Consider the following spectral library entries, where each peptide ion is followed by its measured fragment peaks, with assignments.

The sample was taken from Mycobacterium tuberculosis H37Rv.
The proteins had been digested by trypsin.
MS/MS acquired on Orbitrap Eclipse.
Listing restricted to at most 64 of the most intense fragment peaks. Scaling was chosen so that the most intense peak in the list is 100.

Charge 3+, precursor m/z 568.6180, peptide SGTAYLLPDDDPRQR
```text
120.0811 / 10
129.1022 / 14
133.0647 / 100
136.0757 / 17 = imm. Y
159.1139 / 11
169.0970 / 9
175.1191 / 27 = y1+
181.6675 / 9
183.1490 / 7
185.0919 / 8
185.1648 / 14
187.1078 / 9
200.1036 / 9
201.1233 / 13
215.1400 / 13
228.0984 / 20 = b3-H2O+
229.1191 / 14
249.1590 / 9
251.1222 / 24
258.1450 / 13
277.1581 / 10
278.6703 / 70 = y4++
279.1172 / 17
330.1933 / 14
341.0986 / 29
341.7151 / 10
359.1106 / 13
367.0790 / 22
392.2016 / 10
393.6992 / 14 = y6++
443.1424 / 24 = PDDD internal
451.7305 / 7
460.7746 / 30
461.2758 / 89 = AYLL internal
483.2609 / 18
499.3143 / 8
499.7381 / 40 = y8++
532.2852 / 12
540.3169 / 8
555.2927 / 15
556.2741 / 16 = y9++
556.3367 / 21 = y4+
559.7873 / 11
612.8234 / 41 = y10++
647.3683 / 21
668.3633 / 9
682.4274 / 44
685.3726 / 12
694.3533 / 41 = y11++
720.4221 / 10
729.8760 / 22 = y12++
746.3812 / 18
753.4169 / 15
755.3862 / 14
777.4011 / 9
810.4874 / 29
848.4516 / 15
859.4633 / 29
909.5538 / 19
922.4795 / 14
949.4935 / 9
965.5179 / 25
998.4811 / 8 = y8+
1009.5367 / 8
```
Probability: 99%

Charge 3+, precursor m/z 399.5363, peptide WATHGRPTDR
```text
110.0708 / 17 = imm. H
111.0442 / 4
116.0702 / 5
120.0808 / 5
130.0647 / 6
132.0805 / 9
136.0755 / 15
143.0812 / 7
157.1077 / 5 = y1-H2O+
158.0925 / 10 = y1-NH3+
159.0914 / 26 = imm. W
170.0598 / 17
175.1035 / 5
175.1187 / 69 = y1+
176.0706 / 9
181.6595 / 6
188.0700 / 6
195.0874 / 9
205.0968 / 22
207.0800 / 13
233.0927 / 8
235.0745 / 11
235.1443 / 6
246.1270 / 13
261.0869 / 27
268.1393 / 5
269.1246 / 8
275.1404 / 5
286.1515 / 26
287.1031 / 6
289.0820 / 8
303.1411 / 5
303.1777 / 56
304.1652 / 7
317.6685 / 13
332.1614 / 5
351.1885 / 10 = y6++
359.1866 / 6
364.1994 / 5
368.1951 / 9
381.2198 / 6
384.5268 / 5
385.2210 / 9
389.7000 / 4
391.1874 / 6
391.6800 / 16
393.8606 / 14 = precursor-NH3+++
402.2463 / 100
411.2047 / 10 = y7-NH3++
412.2315 / 5 = GRPT internal
419.7177 / 9 = y7++
470.2429 / 15 = y8++
488.2469 / 12 = y4+
505.7592 / 27 = y9++
510.3202 / 5
525.2906 / 22
563.2939 / 5
565.3102 / 73
575.2976 / 14
632.3203 / 5
634.3319 / 9
652.3424 / 53
662.3270 / 81
684.3433 / 12 = y6-NH3+
```
Probability: 99%